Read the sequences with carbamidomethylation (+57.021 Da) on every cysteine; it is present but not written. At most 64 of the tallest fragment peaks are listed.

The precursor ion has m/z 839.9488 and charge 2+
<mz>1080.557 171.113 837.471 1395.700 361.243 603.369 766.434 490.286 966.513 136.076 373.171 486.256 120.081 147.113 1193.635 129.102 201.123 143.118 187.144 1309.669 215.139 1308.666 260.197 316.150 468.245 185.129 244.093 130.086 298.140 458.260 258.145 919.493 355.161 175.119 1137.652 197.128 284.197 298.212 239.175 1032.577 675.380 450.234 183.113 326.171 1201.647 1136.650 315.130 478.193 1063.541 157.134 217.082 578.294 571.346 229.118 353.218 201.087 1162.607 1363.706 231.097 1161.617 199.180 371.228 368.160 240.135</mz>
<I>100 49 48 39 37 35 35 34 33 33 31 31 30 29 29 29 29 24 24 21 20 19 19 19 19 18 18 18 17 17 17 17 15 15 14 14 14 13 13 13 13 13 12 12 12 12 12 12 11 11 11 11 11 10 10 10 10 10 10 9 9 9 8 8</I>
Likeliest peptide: LGLSDINEAYIETLK
Posterior probability: 0.99
Modified residues: none
Elemental formula: C75H123N17O26
Bonds covered: 13 of 14
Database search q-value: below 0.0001
Measured neutral mass: 1677.883 Da
What each peak is: y1-H2O 129.102 | y1-NH3 130.086 | imm Y 136.076 | a2 143.118 | y1 147.113 | b2 171.113 | int. LS-H2O 183.113 | int. TL-CO 187.144 | int. TL-H2O 197.128 | int. EA 201.087 | int. LS 201.123 | int. TL 215.139 | int. DI 229.118 | int. ET 231.097 | int. GLS-H2O 240.135 | int. NE 244.093 | int. GLS 258.145 | y2 260.197 | b3 284.197 | int. LSD-H2O 298.140 | int. NEA 315.130 | int. LSD 316.150 | b4-H2O 353.218 | y3 361.243 | b4 371.228 | int. GLSD 373.171 | a5 458.260 | b5-H2O 468.245 | int. NEAY 478.193 | b5 486.256 | y4 490.286 | y5 603.369 | y6 766.434 | y7 837.471 | y8 966.513 | y9 1080.557 | y10 1193.635 | y11 1308.666 | y11 M+1 1309.669 | y12 1395.700

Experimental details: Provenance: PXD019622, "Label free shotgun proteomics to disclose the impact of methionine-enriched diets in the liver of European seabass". The sample was prepared from Dicentrarchus labrax. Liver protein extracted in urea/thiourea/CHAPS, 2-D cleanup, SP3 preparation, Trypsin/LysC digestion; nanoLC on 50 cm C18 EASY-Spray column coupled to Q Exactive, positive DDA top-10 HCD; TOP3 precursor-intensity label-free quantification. Experimental condition: material: liver; time: 85 days of feeding. The protein sample was treated with trypsin for digestion. The experiment used Q Exactive as its mass spectrometer.